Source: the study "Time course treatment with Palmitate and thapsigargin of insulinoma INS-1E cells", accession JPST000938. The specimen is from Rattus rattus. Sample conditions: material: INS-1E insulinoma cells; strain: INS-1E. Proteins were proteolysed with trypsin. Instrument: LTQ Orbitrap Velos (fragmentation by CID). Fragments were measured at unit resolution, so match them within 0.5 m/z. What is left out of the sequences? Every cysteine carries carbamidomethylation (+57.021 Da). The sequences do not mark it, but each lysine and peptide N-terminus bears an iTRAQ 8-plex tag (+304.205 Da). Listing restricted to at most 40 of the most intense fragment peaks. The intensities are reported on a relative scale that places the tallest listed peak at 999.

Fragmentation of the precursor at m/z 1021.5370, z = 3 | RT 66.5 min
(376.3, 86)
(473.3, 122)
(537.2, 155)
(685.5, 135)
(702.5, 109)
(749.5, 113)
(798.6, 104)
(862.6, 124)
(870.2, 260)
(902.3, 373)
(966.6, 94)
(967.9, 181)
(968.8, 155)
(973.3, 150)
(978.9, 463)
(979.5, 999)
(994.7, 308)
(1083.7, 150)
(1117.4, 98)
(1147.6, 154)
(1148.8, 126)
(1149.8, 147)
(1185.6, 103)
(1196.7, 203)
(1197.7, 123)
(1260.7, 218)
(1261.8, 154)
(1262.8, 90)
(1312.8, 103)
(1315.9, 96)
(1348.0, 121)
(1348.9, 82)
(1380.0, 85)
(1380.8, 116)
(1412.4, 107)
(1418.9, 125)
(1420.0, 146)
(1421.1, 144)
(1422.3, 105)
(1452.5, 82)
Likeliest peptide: AM[+31.9898]QDAEVSKSDIGEVILVGGM[+15.9949]TR, 35%
Observed mass: 3061.589 Da
Assignments:
(376.3, 86) "b1"
(473.3, 122) "?"
(537.2, 155) "y5"
(685.5, 135) "?"
(702.5, 109) "?"
(749.5, 113) "y7"
(798.6, 104) "?"
(862.6, 124) "y8"
(870.2, 260) "?"
(902.3, 373) "b11++"
(966.6, 94) "?"
(967.9, 181) "?"
(968.8, 155) "?"
(973.3, 150) "?"
(978.9, 463) "?"
(979.5, 999) "?"
(994.7, 308) "?"
(1083.7, 150) "?"
(1117.4, 98) "?"
(1147.6, 154) "y11"
(1148.8, 126) "?"
(1149.8, 147) "?"
(1185.6, 103) "?"
(1196.7, 203) "?"
(1197.7, 123) "?"
(1260.7, 218) "y12"
(1261.8, 154) "y12 isotope"
(1262.8, 90) "?"
(1312.8, 103) "?"
(1315.9, 96) "?"
(1348.0, 121) "?"
(1348.9, 82) "?"
(1380.0, 85) "?"
(1380.8, 116) "?"
(1412.4, 107) "?"
(1418.9, 125) "?"
(1420.0, 146) "?"
(1421.1, 144) "?"
(1422.3, 105) "?"
(1452.5, 82) "?"